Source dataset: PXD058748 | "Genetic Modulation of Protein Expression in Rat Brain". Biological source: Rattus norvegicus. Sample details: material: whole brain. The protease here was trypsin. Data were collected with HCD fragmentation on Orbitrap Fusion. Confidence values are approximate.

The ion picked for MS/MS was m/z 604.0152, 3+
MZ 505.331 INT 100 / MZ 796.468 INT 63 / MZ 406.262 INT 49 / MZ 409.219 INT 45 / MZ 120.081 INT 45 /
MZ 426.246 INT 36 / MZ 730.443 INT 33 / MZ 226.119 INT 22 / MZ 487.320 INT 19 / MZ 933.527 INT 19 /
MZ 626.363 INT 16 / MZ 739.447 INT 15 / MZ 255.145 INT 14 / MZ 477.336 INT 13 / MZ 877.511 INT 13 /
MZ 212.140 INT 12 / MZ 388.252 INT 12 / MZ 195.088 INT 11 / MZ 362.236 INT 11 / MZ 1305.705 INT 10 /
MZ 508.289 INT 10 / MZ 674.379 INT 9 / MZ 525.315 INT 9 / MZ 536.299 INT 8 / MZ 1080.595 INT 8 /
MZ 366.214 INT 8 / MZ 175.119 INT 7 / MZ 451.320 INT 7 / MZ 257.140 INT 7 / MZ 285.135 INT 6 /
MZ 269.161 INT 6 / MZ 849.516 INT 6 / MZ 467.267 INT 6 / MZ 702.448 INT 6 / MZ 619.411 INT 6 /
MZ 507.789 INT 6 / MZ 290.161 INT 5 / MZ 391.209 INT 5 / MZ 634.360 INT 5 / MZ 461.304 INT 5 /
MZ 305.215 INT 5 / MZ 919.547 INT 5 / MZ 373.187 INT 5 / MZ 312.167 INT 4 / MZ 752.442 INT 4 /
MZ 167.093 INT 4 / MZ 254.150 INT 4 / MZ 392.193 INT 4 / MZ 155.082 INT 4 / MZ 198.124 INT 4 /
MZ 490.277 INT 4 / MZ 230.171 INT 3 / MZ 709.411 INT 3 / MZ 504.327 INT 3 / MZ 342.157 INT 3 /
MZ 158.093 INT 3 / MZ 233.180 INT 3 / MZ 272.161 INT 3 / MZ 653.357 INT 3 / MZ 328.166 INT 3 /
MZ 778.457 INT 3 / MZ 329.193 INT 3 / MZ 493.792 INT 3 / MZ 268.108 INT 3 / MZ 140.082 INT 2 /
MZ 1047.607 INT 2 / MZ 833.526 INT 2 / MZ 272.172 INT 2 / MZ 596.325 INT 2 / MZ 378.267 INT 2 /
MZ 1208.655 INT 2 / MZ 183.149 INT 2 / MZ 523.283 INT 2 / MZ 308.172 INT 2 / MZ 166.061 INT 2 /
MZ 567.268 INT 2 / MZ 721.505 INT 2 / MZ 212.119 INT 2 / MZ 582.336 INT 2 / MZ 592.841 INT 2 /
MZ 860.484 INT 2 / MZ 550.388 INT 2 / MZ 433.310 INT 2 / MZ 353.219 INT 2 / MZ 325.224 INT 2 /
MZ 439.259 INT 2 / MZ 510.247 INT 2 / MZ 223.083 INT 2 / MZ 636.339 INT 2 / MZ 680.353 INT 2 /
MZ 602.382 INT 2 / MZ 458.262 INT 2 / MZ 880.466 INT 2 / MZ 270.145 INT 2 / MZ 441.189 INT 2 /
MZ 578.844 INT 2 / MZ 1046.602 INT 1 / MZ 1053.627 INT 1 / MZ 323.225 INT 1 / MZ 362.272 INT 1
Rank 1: (tmtpro)-TVPQFHGLTVPGPR
Confidence: almost certain, 99%
Formula: C77[13C]7H133N21[15N]2O21
Calculated monoisotopic mass: 1809.0222 Da
Precursor error: +0.9 ppm
Matched intensity: 80%
Cleavages seen: 13 of 13
Peak annotations: imm(F) 120.081, int. PG 155.082, y1-17 158.093, int. HG-28 167.093, y1 175.119, int. HG 195.088, int. PQ-28 198.124, int. PQ 226.119, int. VPG 254.150, y2-17 255.145, int. FH-28 257.140, int. GLT 272.161, y2 272.172, int. FH 285.135, intact tag 305.215, int. HGL 308.172, y3-17 312.167, y3 329.193, int. FHG 342.157, int. PQF 373.187, a1 378.267, b1 406.262, y4-17 409.219, y4 426.246, y9-18^2+ 458.262, y9^2+ 467.267, a2 477.336, b2-18 487.320, b2 505.331, b6^2+ 507.789, y5-17 508.289, int. PQFH 510.247, y5 525.315, b7^2+ 536.299, int. PQFHG 567.268, b8^2+ 592.841, b3 602.382, y6 626.363, b9-18^2+ 634.360, y12^2+ 653.357, int. PQFHGL 680.353, a4 702.448, b4 730.443, y7 739.447, y8-18 778.457, y8 796.468, a5 849.516, b5-17 860.484, b5 877.511, y9 933.527, y10 1080.595, y11 1208.655, y12 1305.705